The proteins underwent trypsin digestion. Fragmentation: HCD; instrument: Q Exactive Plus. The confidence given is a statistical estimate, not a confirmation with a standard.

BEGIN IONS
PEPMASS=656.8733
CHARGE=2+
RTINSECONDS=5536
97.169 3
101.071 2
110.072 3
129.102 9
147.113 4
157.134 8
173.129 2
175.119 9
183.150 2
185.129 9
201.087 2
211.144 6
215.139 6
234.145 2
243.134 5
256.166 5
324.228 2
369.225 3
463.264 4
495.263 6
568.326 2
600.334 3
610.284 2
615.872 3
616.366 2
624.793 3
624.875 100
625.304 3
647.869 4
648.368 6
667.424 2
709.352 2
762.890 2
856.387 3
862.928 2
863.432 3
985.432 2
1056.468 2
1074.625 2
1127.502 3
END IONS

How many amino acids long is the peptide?
11 residues long.

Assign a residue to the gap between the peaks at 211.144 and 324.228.
They sit 113.084 apart, and that matches leucine or isoleucine (L/I) (residue mass 113.084).

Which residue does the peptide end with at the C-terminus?
Arginine (R)

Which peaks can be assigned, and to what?
y1 +R 175.12, y8(2+) 495.26, y10(2+) +PL 600.33, b2 +LP 211.14, b3 +L 324.23, y8-CH4SO(2+) 463.26, b10-CH4SO 1074.63, a2 183.15, p-CH4SO(2+) 624.88, p-H2O(2+) 647.87, p-H2O(2+)+i 648.37

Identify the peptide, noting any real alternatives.
- LPLPM(+15.99)SEVVRR, secure, 99%

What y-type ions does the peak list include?
y1, y8 and y10.

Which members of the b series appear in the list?
b2 and b3.